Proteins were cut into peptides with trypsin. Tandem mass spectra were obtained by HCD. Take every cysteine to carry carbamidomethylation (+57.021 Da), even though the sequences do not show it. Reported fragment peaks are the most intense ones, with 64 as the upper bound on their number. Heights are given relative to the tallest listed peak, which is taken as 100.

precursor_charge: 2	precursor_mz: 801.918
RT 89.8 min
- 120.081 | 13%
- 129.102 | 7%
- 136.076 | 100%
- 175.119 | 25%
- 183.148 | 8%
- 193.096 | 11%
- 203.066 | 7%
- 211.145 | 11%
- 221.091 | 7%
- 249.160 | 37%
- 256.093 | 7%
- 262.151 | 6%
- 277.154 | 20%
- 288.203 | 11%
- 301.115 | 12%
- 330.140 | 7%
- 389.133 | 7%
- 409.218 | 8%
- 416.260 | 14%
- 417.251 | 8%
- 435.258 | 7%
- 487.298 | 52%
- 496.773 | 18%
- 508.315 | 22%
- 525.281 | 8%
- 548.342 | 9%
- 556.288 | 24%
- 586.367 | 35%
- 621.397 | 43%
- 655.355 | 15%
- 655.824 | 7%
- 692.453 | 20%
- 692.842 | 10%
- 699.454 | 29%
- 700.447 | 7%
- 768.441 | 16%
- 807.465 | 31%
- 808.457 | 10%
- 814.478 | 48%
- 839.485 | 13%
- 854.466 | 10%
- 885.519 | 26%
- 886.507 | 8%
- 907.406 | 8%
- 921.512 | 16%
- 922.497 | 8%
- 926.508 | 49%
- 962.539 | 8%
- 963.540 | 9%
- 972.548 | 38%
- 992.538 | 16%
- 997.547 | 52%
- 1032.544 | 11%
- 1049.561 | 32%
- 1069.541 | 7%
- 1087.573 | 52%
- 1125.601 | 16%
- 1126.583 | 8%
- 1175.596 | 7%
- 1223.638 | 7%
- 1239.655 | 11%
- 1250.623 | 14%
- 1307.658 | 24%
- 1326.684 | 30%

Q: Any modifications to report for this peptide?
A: No reportable modification.

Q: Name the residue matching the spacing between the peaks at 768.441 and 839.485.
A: The residue mass of alanine (A) is 71.037, which matches the gap of 71.044.

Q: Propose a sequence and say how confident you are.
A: YLSNQASALVFFSR
Match probability: 99%
Also possible: none close

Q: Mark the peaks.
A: {"imm(F)": 120.081, "imm(Y)": 136.076, "y1": 175.119, "a2": 249.160, "y2": 262.151, "b2": 277.154, "SNQ internal": 330.140, "y3": 409.218, "y4": 556.288, "y5": 655.355, "y6": 768.441, "y7": 839.485, "y8": 926.508, "y9": 997.547, "y10": 1125.601, "y11": 1239.655, "y12": 1326.684}